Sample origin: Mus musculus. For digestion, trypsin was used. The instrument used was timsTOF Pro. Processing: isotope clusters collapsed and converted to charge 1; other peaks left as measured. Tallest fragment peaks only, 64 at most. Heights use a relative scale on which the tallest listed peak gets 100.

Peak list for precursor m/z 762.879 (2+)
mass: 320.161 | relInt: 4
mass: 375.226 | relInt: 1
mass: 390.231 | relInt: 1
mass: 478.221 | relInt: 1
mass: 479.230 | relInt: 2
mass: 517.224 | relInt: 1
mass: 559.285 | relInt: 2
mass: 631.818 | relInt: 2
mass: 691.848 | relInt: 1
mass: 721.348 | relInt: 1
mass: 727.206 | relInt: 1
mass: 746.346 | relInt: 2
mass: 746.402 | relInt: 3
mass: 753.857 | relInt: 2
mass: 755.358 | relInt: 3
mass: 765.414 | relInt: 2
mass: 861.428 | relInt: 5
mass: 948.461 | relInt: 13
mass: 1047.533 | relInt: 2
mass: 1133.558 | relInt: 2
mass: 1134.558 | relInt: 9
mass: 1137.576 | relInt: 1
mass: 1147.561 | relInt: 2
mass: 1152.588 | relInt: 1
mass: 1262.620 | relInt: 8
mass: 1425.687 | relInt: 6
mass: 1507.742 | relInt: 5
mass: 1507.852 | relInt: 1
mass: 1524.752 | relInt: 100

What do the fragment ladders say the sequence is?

The precursor, m/z 762.879 with charge state 2+, has neutral mass 1523.743 Da.

y ladder as read from the C-terminus, with water plus a proton (19.018) as the base:
y? 746.402: +727.384 = an open gap
y? 861.428: +115.026 = D
y? 948.461: +87.033 = S
y? 1047.533: +99.072 = V
y? 1134.558: +87.025 = S
y? 1262.620: +128.062 = perhaps Q, or A + G (order unknown)
y? 1425.687: +163.067 = Y
From the end of the y ladder to the whole peptide (MH+): 99.06 = V

b ladder from the N-terminus, baseline proton = 1.007:
b? 320.161: +319.154 = perhaps R + Y (order unknown)
b? 478.221: +158.060 = perhaps A + S, or G + T (order unknown)

From b 320.161, y 1262.620 and the neutral mass: 57.02 = G
From b 320.161, y 1134.558 and the neutral mass: 71.04 = A

Result: VYGASVSD<gap 727.384>, incomplete where a mass is shown.

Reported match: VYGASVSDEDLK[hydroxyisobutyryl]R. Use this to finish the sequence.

EDLK[hydroxyisobutyryl]R accounts for the 727.384 gap (calc. 727.386).
Total: 1523.747 Da calculated, 1523.743 Da from the precursor.

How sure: fairly confident
Explained peaks: b_3 320.161 | b_5 478.221 | b_6-H2O 559.285 | y_11++ 631.818 | y_5 746.402 | y_6 861.428 | y_7 948.461 | y_8 1047.533 | y_9 1134.558 | y_11 1262.620 | y_12 1425.687 | prec 1524.752